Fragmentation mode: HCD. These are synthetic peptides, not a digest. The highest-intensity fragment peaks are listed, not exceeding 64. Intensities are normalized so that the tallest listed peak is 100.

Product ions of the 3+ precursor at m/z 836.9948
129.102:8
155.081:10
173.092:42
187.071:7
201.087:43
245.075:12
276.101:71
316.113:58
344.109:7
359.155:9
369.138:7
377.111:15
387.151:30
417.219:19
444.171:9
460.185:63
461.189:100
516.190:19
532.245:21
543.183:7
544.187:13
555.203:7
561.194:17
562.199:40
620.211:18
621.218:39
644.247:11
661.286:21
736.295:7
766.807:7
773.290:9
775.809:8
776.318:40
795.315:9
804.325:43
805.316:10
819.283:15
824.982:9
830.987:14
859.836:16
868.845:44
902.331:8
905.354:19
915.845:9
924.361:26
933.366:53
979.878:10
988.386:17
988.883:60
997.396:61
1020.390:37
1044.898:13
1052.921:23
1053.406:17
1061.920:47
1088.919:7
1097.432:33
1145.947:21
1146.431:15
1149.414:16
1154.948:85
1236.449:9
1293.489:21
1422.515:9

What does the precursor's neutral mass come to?
2507.963 Da, which is the difference m/z − 1.00728 multiplied by 3.

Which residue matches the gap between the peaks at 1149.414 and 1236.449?
Taking the difference yields 87.035, in agreement with serine (S), residue mass 87.032.

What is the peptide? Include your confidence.
AEDAEQEEGKEGSEDEDEDNQR - high, 99%

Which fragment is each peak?
y3 417.219, y4 532.245, y5 661.286, y6 776.318, y7 905.354, y8 1020.390, y9 1149.414, y10 1236.449, y11 1293.489, y12 1422.515, y13^2+ 775.809, y14^2+ 804.325, y15^2+ 868.845, y16^2+ 933.366, y17^2+ 997.396, y18^2+ 1061.920, y19^2+ 1097.432, y20^2+ 1154.948, b2 201.087, b3 316.113, b4 387.151, b5 516.190, b6 644.247, b7 773.290, b8 902.331, y7-H2O^2+ 444.171, y13-H2O^2+ 766.807, y14-H2O^2+ 795.315, y15-H2O^2+ 859.836, y16-H2O^2+ 924.361, y17-H2O^2+ 988.386, y17-NH3^2+ 988.883, y18-H2O^2+ 1052.921, y18-NH3^2+ 1053.406, y19-NH3^2+ 1088.919, y20-H2O^2+ 1145.947, y20-NH3^2+ 1146.431, b4-H2O 369.138, b14-H2O^2+ 736.295, b17-H2O^2+ 915.845, a2 173.092, a4 359.155, parent-H2O^3+ 830.987, DA internal 187.071, ED internal 245.075

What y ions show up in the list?
y3, y4, y5, y6, y7, y8, y9, y10, y11, y12, y13, y14, y15, y16, y17, y18, y19 and y20.